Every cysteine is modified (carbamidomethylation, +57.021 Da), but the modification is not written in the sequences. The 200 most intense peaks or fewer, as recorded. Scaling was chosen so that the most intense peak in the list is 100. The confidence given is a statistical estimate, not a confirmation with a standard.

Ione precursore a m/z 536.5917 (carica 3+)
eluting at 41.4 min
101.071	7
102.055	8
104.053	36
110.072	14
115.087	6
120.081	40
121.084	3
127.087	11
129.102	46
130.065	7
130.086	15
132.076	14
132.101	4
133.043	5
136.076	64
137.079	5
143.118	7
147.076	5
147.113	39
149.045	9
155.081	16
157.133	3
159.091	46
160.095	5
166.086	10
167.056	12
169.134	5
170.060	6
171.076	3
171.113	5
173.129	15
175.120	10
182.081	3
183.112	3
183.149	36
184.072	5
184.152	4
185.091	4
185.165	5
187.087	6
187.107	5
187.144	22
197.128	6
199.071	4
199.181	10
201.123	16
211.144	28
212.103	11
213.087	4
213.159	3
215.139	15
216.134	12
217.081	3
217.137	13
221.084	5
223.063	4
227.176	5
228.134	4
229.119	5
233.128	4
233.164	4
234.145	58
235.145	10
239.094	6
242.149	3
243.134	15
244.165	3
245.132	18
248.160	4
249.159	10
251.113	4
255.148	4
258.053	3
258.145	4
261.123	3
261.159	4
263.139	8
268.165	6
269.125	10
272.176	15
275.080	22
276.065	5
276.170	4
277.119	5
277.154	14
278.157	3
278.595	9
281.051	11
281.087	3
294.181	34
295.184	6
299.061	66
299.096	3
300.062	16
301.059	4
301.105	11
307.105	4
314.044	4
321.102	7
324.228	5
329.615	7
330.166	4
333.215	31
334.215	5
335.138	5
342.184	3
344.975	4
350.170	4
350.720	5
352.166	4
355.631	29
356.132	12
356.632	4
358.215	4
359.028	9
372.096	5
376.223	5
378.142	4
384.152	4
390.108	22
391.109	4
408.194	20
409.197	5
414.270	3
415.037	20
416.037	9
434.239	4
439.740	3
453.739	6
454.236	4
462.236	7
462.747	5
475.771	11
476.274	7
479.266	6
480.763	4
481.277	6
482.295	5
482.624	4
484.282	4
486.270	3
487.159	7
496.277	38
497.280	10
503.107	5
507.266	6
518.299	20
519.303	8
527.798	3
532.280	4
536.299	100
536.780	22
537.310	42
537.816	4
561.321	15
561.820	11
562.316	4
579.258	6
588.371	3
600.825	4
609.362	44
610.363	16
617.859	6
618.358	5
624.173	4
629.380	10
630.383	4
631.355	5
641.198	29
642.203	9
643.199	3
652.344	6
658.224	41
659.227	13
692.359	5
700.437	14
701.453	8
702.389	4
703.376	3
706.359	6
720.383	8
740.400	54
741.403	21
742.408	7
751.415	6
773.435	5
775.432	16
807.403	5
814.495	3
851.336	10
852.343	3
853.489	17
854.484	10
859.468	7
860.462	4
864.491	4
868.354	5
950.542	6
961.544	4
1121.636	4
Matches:
1. NCDPNGPLMLYVSK (confident, 99%)
Calculated mass: 1606.7483 Da; Error: +3.1 ppm; Bond coverage: 11 of 13; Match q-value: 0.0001; Protein match: Elongation factor 2 (LOS1, Q9ASR1); Location: 369-382; Protein's organism: Arabidopsis thaliana; Measured neutral mass: 1606.753 Da; Residues whose order the peaks leave open: N1-C2, N5-G6
Ions assigned: imm M 104.053; y1-H2O 129.102; y1-NH3 130.086; imm C(cam) 133.043; imm Y 136.076; imm Y iso1 137.079; y1 147.113; y2-H2O 216.134; y2 234.145; b2-NH3 258.053; int. GPL 268.165; int. PNG 269.125; b2 275.080; y3 333.215; y3 iso1 334.215; int. PLM 342.184; int. YVS 350.170; int. LML 358.215; b3-H2O 372.096; int. LYV 376.223; int. DPNG 384.152; b3 390.108; b3 iso1 391.109; int. MLY 408.194; int. MLY iso1 409.197; y8²⁺ 475.771; y8²⁺ iso1 476.274; b4 487.159; y4 496.277; y4 iso1 497.280; int. MLYV 507.266; y11-H2O²⁺ 600.825; y5 609.362; y5 iso1 610.363; b6-NH3 641.198; b6-NH3 iso1 642.203; b6 658.224; b6 iso1 659.227; y6 740.400; y6 iso1 741.403; y6 iso2 742.408; b8-NH3 851.336; b8-NH3 iso1 852.343; y7 853.489; b8 868.354; y8 950.542

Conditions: Derived from Arabidopsis thaliana. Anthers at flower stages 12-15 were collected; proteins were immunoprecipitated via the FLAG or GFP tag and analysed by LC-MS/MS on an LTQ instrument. Sample conditions: material: anthers; time: flower stage 12-15; genotype: QQS overexpression (35S:QQS-Flag); extract: anti-FLAG immunoprecipitation. The digest was prepared with trypsin. These are HCD spectra acquired on LTQ.